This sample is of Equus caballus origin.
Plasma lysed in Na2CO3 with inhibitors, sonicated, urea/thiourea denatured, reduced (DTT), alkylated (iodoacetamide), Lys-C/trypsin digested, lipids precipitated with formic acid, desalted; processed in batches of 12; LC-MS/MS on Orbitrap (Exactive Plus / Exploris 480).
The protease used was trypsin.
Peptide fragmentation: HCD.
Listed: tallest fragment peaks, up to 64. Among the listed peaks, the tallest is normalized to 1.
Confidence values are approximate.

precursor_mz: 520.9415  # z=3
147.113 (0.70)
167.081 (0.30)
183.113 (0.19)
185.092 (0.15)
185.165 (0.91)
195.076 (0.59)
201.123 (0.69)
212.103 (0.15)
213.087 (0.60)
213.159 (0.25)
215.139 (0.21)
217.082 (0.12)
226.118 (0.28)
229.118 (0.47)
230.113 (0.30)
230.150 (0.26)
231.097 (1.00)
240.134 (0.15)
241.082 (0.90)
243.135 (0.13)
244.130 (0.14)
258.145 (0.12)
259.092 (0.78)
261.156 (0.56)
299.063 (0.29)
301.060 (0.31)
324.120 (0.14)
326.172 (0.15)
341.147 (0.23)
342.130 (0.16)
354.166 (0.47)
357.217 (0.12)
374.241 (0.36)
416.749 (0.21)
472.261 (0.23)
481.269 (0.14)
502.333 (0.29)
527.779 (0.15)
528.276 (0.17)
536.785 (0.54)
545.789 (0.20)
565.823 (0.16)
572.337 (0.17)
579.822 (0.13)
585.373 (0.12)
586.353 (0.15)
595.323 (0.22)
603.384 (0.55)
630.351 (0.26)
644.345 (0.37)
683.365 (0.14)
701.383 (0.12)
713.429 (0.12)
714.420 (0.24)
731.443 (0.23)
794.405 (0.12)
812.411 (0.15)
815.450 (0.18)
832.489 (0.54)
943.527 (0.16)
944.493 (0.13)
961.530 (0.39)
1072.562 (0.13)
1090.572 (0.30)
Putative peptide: EELVEETQTKLNK [high]
Modified residues: none
Calculated mass: 1559.8043 Da
Error: -1.0 ppm
Matched intensity: 69%
Bond coverage: 11 of 12
Measured neutral mass: 1559.803 Da
Order taken from the database: none
Peak identities: 231.097 (a2), 185.165 (internal LV-CO), 241.082 (b2-H2O), 259.092 (b2), 147.113 (y1), 201.123 (internal VE-CO), 261.156 (y2), 603.384 (y5), 832.489 (y7), 536.785 (y9-H2O 2+), 354.166 (b3-H2O), 229.118 (internal VE), 961.530 (y8), 374.241 (y3), 1090.572 (y9), 230.113 (internal TQ), 502.333 (y4), 230.150 (internal TK), 213.159 (internal LV), 714.420 (y6-NH3), 731.443 (y6), 472.261 (y8-H2O 2+), 595.323 (y10 2+), 215.139 (internal EL-CO), 416.749 (y7 2+), 545.789 (y9 2+), 943.527 (y8-H2O), 586.353 (y5-NH3), 212.103 (internal TQ-H2O), 244.130 (y2-NH3), 481.269 (y8 2+), 1072.562 (y9-H2O), 243.135 (internal EL), 585.373 (y5-H2O), 357.217 (y3-NH3), 713.429 (y6-H2O)